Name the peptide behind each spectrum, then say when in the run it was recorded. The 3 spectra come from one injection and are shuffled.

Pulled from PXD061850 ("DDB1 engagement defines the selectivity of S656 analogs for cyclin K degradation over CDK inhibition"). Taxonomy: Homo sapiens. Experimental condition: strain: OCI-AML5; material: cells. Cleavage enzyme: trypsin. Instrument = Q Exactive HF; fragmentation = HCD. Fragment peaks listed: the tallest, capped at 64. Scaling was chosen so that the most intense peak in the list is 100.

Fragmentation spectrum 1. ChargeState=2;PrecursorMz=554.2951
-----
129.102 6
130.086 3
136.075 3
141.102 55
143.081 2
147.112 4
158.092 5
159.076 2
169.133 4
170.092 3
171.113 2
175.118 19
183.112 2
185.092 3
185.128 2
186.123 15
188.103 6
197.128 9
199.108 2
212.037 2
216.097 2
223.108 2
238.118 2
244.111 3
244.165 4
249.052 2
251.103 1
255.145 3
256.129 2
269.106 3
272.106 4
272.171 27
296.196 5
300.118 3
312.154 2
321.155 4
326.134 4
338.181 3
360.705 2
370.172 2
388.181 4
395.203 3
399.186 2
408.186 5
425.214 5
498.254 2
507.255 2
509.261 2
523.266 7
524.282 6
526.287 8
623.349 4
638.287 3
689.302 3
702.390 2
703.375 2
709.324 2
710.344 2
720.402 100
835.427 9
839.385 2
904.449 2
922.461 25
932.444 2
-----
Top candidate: (cam)-KSDPVVSYR
Match probability: 0.85
Runners-up: none close
Peaks accounted for: 175.12 is y_1 | 338.18 is y_2 | 425.21 is y_3 | 524.28 is y_4 | 623.35 is y_5 | 720.40 is y_6 | 360.71 is y_6^2 | 835.43 is y_7 | 922.46 is y_8 | 186.12 is b_1 | 388.18 is b_3 | 158.09 is y_1-NH3 | 321.16 is y_2-NH3 | 408.19 is y_3-NH3 | 507.26 is y_4-NH3 | 702.39 is y_6-H2O | 703.38 is y_6-NH3 | 904.45 is y_8-H2O | 255.15 is b_2-H2O | 256.13 is b_2-NH3 | 370.17 is b_3-H2O | 169.13 is PV-CO internal | 197.13 is PV internal | 223.11 is SY-CO internal | 251.10 is SY internal | 296.20 is PVV internal | 300.12 is SDP internal | 312.15 is DPV internal | 399.19 is SDPV internal | 136.08 is imm Y
Recorded at 27.2 min

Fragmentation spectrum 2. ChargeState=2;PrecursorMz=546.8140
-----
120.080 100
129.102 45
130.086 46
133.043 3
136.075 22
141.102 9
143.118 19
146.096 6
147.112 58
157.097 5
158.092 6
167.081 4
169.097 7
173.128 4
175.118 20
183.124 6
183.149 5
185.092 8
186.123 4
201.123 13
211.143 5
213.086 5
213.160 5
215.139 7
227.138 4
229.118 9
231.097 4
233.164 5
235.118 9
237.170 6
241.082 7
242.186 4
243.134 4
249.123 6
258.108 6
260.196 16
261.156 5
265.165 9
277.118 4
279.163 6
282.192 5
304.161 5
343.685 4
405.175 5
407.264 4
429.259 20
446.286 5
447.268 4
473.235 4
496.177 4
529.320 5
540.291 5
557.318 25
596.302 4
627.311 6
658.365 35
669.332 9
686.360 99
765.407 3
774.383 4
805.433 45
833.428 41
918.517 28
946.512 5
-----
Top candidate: (+26)-RVFQEFIK
Match probability: 0.85
Runners-up: none close
Peaks accounted for: 147.11 is y_1 | 260.20 is y_2 | 407.26 is y_3 | 183.12 is b_1 | 282.19 is b_2 | 429.26 is b_3 | 557.32 is b_4 | 279.16 is b_4^2 | 686.36 is b_5 | 343.69 is b_5^2 | 833.43 is b_6 | 946.51 is b_7 | 129.10 is y_1-H2O | 130.09 is y_1-NH3 | 242.19 is y_2-H2O | 265.17 is b_2-NH3 | 540.29 is b_4-NH3 | 669.33 is b_5-NH3 | 529.32 is a_4 | 658.37 is a_5 | 805.43 is a_6 | 918.52 is a_7 | 249.12 is EF-CO internal | 258.11 is QE internal | 277.12 is EF internal | 405.18 is FQE internal | 120.08 is imm F
Recorded at 83.7 min

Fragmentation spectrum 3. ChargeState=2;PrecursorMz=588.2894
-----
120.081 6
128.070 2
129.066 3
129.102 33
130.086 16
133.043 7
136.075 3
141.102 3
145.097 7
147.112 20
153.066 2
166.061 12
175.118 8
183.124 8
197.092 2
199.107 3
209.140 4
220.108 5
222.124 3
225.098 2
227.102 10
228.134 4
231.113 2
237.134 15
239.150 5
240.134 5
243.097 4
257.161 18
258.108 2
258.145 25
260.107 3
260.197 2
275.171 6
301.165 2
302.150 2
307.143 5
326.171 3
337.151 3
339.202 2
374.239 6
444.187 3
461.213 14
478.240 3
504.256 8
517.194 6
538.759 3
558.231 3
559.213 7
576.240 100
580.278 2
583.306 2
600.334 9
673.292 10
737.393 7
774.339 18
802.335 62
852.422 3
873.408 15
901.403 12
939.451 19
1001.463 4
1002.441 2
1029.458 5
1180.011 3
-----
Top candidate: (+26)-RYDDPEVQK
Match probability: 0.85
Runners-up: none close
Peaks accounted for: 147.11 is y_1 | 275.17 is y_2 | 374.24 is y_3 | 600.33 is y_5 | 183.12 is b_1 | 461.21 is b_3 | 576.24 is b_4 | 673.29 is b_5 | 337.15 is b_5^2 | 802.34 is b_6 | 901.40 is b_7 | 1029.46 is b_8 | 129.10 is y_1-H2O | 130.09 is y_1-NH3 | 257.16 is y_2-H2O | 258.15 is y_2-NH3 | 583.31 is y_5-NH3 | 444.19 is b_3-NH3 | 558.23 is b_4-H2O | 559.21 is b_4-NH3 | 774.34 is a_6 | 873.41 is a_7 | 1001.46 is a_8 | 199.11 is PE-CO internal | 227.10 is PE internal | 228.13 is VQ internal | 326.17 is PEV internal | 136.08 is imm Y
Recorded at 30.4 min